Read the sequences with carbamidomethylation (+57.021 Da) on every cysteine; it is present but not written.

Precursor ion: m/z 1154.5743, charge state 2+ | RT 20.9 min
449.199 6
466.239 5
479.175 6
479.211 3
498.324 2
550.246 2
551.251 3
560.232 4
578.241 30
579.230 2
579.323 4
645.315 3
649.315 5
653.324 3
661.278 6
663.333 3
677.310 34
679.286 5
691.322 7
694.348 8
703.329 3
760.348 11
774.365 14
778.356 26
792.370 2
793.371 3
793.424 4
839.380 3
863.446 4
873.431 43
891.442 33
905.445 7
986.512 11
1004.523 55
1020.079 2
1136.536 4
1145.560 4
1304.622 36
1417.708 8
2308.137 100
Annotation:
- y(3) +YQR, 466.239
- y(4) +L, 579.323
- y(5) +D, 694.348
- y(6) +V, 793.424
- y(10), 1136.536
- y(12) +PA, 1304.622
- y(13) +L, 1417.708
- b(5), 578.241
- b(6) +V, 677.310
- b(7) +T, 778.356
- b(8) +I, 891.442
- b(9) +L, 1004.523
- b(5)-H2O, 560.232
- b(7)-H2O, 760.348
- b(8)-H2O, 873.431
- b(9)-H2O, 986.512
- a(5), 550.246
- a(6), 649.315
- a(8), 863.446
- precursor-H2O^2+, 1145.560
- precursor, 2308.137
- int(DYAV), 449.199
- int(EDYA), 479.175
Sequences that fit: {"VEDYAVTILPAGGNDVDLYQR": 0.99}
Formula: C102H158N26O35 | Mass error: -1.8 ppm | Bonds covered: 10 of 20 | Source protein: Type II and III secretion system protein (Amuc_1098, B2UR39) | Protein positions: 404-424

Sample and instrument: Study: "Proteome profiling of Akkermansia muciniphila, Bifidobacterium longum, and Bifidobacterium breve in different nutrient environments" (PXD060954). The analysed material came from Akkermansia muciniphila ATCC BAA-835. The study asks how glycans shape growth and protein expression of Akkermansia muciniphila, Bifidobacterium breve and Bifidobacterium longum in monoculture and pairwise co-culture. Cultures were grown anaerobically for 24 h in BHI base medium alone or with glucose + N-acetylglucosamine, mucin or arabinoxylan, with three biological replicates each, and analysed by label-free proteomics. The protein sample was treated with trypsin for digestion. Instrument of acquisition: timsTOF Pro.